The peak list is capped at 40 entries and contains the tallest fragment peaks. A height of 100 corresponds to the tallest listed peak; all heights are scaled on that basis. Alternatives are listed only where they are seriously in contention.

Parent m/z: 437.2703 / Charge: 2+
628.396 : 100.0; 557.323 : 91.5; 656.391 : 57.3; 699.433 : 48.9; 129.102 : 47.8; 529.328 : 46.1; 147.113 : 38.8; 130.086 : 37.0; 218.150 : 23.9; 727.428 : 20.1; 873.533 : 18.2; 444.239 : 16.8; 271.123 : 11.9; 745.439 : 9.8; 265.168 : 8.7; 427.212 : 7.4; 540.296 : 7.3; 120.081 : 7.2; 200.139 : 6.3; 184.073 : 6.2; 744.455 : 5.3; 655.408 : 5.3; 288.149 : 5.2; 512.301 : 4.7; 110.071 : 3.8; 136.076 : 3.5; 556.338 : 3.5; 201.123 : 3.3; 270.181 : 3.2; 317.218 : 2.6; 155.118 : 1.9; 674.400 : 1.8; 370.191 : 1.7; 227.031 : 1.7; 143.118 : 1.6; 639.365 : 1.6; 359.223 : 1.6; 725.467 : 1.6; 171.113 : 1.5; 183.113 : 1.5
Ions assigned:
mz,ion
147.113,y1+ +K
218.150,y2+ +A
317.218,y3+ +V
288.149,b2+ +MR
444.239,b4+ +VG
557.323,b5+ +L
656.391,b6+ +V
727.428,b7+ +A
129.102,y1-H2O+
130.086,y1-NH3+
200.139,y2-H2O+
201.123,y2-NH3+
725.467,y7-NH3+
271.123,b2-NH3+
370.191,b3-NH3+
427.212,b4-NH3+
540.296,b5-NH3+
639.365,b6-NH3+
359.223,a3+
529.328,a5+
628.396,a6+
699.433,a7+
873.533,p+
143.118,internal GL-CO
171.113,internal GL
270.181,internal VGL
Putative peptide: MRVGLVAK - confident, 99%
PTMs: none | Precursor error: -0.6 ppm | Explained intensity: 90% | Backbone bonds with an ion: 5 of 7 | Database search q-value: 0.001 | Protein match: Interleukin enhancer-binding factor 3 (ILF3, Q12906) | Location: 93-100 | Species: Homo sapiens | Observed mass: 872.526 Da | Residues the ladder does not order: M1-R2, V3-G4

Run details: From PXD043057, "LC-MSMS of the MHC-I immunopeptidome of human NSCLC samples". Taxonomy: Homo sapiens. These are peptides measured without any protease digest. The instrument in this experiment was orbitrap.